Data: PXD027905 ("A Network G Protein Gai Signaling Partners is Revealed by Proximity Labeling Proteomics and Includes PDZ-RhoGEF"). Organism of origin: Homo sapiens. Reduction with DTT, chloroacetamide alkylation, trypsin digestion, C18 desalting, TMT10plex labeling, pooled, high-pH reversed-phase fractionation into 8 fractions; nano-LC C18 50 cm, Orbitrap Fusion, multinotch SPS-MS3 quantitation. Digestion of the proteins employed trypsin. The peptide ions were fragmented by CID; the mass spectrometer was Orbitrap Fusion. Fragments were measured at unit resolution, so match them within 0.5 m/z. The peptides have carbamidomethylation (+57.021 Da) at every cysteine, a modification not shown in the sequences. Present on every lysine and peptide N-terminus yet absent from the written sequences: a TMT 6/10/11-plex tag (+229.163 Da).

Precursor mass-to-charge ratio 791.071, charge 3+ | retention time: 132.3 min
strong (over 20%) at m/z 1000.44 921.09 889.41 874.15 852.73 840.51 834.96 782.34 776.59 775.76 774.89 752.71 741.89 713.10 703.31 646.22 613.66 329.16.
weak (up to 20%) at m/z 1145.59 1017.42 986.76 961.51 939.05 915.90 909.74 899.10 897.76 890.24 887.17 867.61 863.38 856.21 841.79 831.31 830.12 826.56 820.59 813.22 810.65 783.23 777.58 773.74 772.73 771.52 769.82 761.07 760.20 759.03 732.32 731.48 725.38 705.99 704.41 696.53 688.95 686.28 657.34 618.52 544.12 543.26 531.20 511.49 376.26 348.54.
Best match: VTEHLSGCIQQWGDSVLGR
Probability correct: 99%
Cleavages seen: 8 of 18 | Protein match: Integrator complex subunit 1 (INTS1, Q8N201) | Species: Homo sapiens | Order not fixed by the main ion series: T2-L5, S6-I9, S15-R19
Fragment ions: 646.22 -> y6; 703.31 -> y7; 889.41 -> y8; 1017.42 -> y9; 1145.59 -> y10; 782.34 -> y14^2; 329.16 -> b1; 741.89 -> b11^2; 834.96 -> b12^2; 863.38 -> b13^2; 921.09 -> b14^2; 686.28 -> y7-NH3; 531.20 -> y5 or a3; 704.41 -> y7 iso1